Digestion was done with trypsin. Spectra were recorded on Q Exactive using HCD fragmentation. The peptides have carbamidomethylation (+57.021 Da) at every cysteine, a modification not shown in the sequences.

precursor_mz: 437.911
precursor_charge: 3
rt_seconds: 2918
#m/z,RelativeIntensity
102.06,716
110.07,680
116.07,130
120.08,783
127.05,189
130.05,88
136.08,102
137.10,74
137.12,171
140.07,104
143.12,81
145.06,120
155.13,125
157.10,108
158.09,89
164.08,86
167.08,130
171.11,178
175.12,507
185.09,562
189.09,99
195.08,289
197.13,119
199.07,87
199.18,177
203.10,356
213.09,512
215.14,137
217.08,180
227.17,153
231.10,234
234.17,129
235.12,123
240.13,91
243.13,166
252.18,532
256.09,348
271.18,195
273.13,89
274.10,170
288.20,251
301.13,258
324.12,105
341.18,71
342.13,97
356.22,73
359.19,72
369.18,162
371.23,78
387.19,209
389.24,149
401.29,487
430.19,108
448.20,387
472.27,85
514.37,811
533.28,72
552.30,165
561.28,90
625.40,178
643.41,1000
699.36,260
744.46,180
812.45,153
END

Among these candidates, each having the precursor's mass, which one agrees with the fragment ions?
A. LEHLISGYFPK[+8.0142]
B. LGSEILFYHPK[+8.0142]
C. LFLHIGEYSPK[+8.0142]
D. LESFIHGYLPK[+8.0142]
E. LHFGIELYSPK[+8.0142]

B, i.e. LGSEILFYHPK[+8.0142].

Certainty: firm, 99%
Labelled peaks:
imm F 120.08
imm E 102.06
imm H 110.07
y2 252.18
int. FYH 448.20
int. GSE-18 256.09
y5 699.36
b4 387.19
b2 171.11
y1-18 137.12
int. GSE 274.10
y4 552.30
b4-18 369.18
y6 812.45
y3 389.24
y2-18 234.17
y1 155.13
imm Y 136.08
b3-18 240.13
int. LFYH 561.28
a2 143.12
y3-18 371.23
int. EIL 356.22
a4 359.19